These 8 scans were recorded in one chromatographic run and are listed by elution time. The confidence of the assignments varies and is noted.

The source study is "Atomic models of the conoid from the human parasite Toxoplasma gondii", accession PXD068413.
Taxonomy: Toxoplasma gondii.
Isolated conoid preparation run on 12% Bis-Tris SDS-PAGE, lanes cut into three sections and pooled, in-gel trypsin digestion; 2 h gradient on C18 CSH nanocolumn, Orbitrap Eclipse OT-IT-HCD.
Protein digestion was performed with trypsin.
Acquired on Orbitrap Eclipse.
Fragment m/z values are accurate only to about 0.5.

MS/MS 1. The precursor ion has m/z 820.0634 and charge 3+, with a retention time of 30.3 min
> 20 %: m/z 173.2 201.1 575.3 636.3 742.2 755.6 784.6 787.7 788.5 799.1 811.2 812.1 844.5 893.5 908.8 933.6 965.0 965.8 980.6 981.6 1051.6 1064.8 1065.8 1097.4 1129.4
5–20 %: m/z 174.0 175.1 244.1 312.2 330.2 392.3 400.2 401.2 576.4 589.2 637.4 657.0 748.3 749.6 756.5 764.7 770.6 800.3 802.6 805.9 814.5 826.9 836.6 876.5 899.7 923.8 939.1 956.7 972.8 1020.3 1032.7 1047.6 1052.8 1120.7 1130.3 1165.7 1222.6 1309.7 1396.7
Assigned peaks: {"a2": 173.2, "b2": 201.1, "b3": 330.2, "b13-H2O++": 764.7, "y12++": 770.6, "y6": 784.6, "y14-H2O++": 899.7, "y14++": 908.8, "y15++": 965.0, "y16-H2O++": 1020.3, "y8-NH3": 1032.7, "b9-H2O": 1047.6, "y17++": 1064.8, "y18++": 1129.4}
Peptide call: TVEAQIEFM(+15.99)SQQHKHELEEK as its M+1 isotope
Reliability: 65%
Other possibilities: none in contention

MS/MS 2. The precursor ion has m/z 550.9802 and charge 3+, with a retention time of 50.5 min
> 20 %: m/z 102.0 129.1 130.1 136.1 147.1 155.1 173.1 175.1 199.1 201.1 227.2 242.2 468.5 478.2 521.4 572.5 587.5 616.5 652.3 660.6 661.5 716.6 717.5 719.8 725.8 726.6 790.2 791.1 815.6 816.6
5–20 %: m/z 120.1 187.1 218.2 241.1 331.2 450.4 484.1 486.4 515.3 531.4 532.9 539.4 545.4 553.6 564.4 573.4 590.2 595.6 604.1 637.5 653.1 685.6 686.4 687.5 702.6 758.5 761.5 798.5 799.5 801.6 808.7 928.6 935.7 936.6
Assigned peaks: {"y1-H2O": 129.1, "y1": 147.1, "a2": 173.1, "b2": 201.1, "y2": 218.2, "y3": 331.2, "y8++": 468.5, "y5": 572.5, "b10++": 604.1, "b11++": 660.6, "y6": 685.6, "b12++ or y12-H2O++": 716.6, "y12++": 725.8, "y13++": 790.2, "y7": 798.5, "y8": 935.7}
Peptide call: AEEEQKHLLQLLAK as its M+1 isotope
Reliability: 98%
Other possibilities: none in contention
PTMs: none
Intensity explained: 37%

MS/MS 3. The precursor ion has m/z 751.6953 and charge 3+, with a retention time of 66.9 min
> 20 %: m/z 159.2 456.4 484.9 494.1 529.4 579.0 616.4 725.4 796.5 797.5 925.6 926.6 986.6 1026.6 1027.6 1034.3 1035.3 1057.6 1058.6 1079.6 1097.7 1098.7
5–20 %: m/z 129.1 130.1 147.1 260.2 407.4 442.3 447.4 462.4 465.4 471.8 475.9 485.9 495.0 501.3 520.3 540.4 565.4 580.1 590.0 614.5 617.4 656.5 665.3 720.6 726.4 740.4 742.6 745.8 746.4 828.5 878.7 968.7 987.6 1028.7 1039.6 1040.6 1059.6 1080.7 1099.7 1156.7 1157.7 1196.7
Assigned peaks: {"y1": 147.1, "y2": 260.2, "y3": 407.4, "b9++": 465.4, "b10++": 494.1, "b5": 501.3, "b11-H2O++": 520.3, "b11++": 529.4, "y5": 565.4, "b12++": 579.0, "y11-H2O++": 590.0, "b13++": 614.5, "b6": 616.4, "b6 iso1": 617.4, "b14++": 665.3, "b15-H2O++": 720.6, "y6": 725.4, "y6 iso1": 726.4, "p-H2O+++": 745.8, "y7": 796.5, "y7 iso1": 797.5, "b8": 828.5, "y8": 925.6, "b10": 986.6, "b10 iso1": 987.6, "y9": 1026.6, "y9 iso1": 1027.6, "b11-H2O": 1039.6, "b11-H2O iso1": 1040.6, "b11": 1057.6, "b11 iso1": 1058.6, "y10-H2O": 1079.6, "y10-H2O iso1": 1080.7, "y10": 1097.7, "y10 iso1": 1098.7, "b12": 1156.7, "b12 iso1": 1157.7, "y11": 1196.7}
Peptide call: N(+0.98)GTKVDPDTGAVATEAC(+57.02)ASFLK
Reliability: 90%
Other possibilities: none in contention
PTMs: deamidation on N1 and carbamidomethylation on C17
Precursor mass error: +0.4 ppm
Intensity explained: 68%

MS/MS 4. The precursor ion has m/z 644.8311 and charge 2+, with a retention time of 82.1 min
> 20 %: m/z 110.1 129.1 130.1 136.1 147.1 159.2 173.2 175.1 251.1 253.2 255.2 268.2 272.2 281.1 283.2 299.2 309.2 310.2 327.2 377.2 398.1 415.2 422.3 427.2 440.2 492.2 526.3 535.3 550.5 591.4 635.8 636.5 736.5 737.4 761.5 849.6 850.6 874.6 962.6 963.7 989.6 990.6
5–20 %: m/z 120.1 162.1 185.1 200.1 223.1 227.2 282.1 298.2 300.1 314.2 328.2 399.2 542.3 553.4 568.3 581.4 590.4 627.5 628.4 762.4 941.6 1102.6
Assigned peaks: {"y1": 175.1, "a2": 272.2, "y3": 377.2, "b3": 415.2, "y4": 492.2, "y5": 591.4, "p-H2O++": 635.8, "y7": 761.5, "y7 iso1": 762.4, "y8": 874.6, "y9": 989.6, "y9 iso1": 990.6, "y10": 1102.6}
Peptide call: WLDLGLVN(+0.98)SDR
Reliability: 99%
Other possibilities: none in contention
PTMs: deamidation on N8
Precursor mass error: +1.3 ppm
Intensity explained: 21%

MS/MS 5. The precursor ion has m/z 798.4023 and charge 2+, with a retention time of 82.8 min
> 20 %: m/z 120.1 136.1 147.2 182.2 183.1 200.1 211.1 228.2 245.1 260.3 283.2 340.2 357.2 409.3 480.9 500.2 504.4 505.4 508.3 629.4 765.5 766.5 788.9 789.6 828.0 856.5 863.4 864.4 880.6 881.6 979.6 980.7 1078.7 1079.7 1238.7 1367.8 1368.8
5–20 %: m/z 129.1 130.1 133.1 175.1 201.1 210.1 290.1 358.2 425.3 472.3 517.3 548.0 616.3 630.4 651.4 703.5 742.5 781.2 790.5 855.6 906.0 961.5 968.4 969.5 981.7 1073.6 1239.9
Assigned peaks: {"immonium F": 120.1, "y1-H2O": 129.1, "y1": 147.2, "a2": 200.1, "b2": 228.2, "y2": 260.3, "b3-NH3": 340.2, "b3": 357.2, "b4-NH3": 500.2, "y4": 504.4, "y4 iso1": 505.4, "b4": 517.3, "b5": 616.3, "y5": 651.4, "y7": 765.5, "y7 iso1": 766.5, "p-H2O++": 788.9, "y8": 880.6, "y8 iso1": 881.6, "y9": 979.6, "y9 iso1": 980.7, "b10-H2O": 1073.6, "y10": 1078.7, "y11": 1238.7, "y12": 1367.8}
Peptide call: QVEC(+57.02)VVDGGFPFLK as its M+1 isotope
Reliability: 99%
Other possibilities: none in contention
PTMs: carbamidomethylation on C4
Intensity explained: 51%

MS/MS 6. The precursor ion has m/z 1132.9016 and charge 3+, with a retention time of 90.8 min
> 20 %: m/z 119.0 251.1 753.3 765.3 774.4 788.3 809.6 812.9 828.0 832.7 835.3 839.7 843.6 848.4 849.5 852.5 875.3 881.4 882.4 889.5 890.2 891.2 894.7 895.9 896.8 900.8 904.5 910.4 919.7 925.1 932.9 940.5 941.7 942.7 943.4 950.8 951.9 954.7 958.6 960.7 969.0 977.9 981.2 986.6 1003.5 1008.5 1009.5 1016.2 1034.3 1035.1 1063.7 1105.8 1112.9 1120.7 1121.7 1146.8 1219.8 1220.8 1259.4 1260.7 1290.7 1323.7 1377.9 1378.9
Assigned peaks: {"y7 or b18++": 889.5, "b19++": 925.1, "b20++": 960.7, "b10": 1008.5, "y9": 1063.7, "b11": 1105.8, "y10": 1120.7, "y10 iso1": 1121.7, "y11": 1219.8, "y11 iso1": 1220.8, "y12": 1290.7, "b13": 1323.7, "y13": 1377.9, "y13 iso1": 1378.9}
Peptide call: LPANQQSAPTPAM(+15.99)PTANAAAVSAVGSSWAWTLGR as its M+1 isotope
Reliability: 70%
Other possibilities: none in contention

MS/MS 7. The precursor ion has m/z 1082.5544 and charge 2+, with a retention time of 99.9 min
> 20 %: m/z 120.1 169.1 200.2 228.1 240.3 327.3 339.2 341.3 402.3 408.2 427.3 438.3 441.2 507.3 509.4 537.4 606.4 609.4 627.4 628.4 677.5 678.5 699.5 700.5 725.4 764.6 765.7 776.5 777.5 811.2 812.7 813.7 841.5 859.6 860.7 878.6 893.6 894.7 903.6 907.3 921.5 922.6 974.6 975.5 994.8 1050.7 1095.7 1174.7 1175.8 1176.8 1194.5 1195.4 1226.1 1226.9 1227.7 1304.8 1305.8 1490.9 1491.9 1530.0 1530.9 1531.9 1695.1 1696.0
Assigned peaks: {"immonium F": 120.1, "a2 or y2-H2O": 200.2, "b2": 228.1, "b3": 341.3, "y4": 402.3, "b5-NH3": 509.4, "y6": 678.5, "b8-H2O": 841.5, "b8": 859.6, "y8": 878.6, "y12": 1304.8, "y12 iso1": 1305.8, "y14": 1490.9, "y14 iso1": 1491.9, "y16": 1695.1, "y16 iso1": 1696.0}
Peptide call: NILQGFGEPLTDAEFEAIAK as its M+1 isotope
Reliability: 90%
Other possibilities: none in contention
PTMs: none
Intensity explained: 33%

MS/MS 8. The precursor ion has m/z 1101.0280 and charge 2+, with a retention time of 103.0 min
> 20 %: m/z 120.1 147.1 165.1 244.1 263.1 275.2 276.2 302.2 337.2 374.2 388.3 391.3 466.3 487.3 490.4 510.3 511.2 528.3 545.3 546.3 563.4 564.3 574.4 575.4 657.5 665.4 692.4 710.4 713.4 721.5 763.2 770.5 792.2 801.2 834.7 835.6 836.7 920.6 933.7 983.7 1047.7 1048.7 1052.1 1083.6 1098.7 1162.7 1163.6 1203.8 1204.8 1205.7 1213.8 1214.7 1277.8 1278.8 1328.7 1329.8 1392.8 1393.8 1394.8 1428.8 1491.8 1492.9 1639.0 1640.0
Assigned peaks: {"immonium F": 120.1, "y1": 147.1, "y3": 275.2, "b3-H2O": 302.2, "y4": 388.3, "y5": 487.3, "b5-H2O": 545.3, "b5": 563.4, "y6": 574.4, "y6 iso1": 575.4, "b6-H2O": 692.4, "b6": 710.4, "y7": 721.5, "y8": 834.7, "y8 iso1": 835.6, "y9": 933.7, "y10": 1047.7, "y11": 1162.7, "y11 iso1": 1163.6, "y12": 1277.8, "y12 iso1": 1278.8, "y13": 1392.8, "y13 iso1": 1393.8, "y14": 1491.8, "y14 iso1": 1492.9, "y15": 1639.0, "y15 iso1": 1640.0}
Peptide call: ATFQDFVDDN(+0.98)NVLM(+15.99)SVLGAK
Reliability: 50%
Other possibilities: ATFQDFVDDNN(+0.98)VLM(+15.99)SVLGAK (45%)
Same sequence; the site is what is uncertain.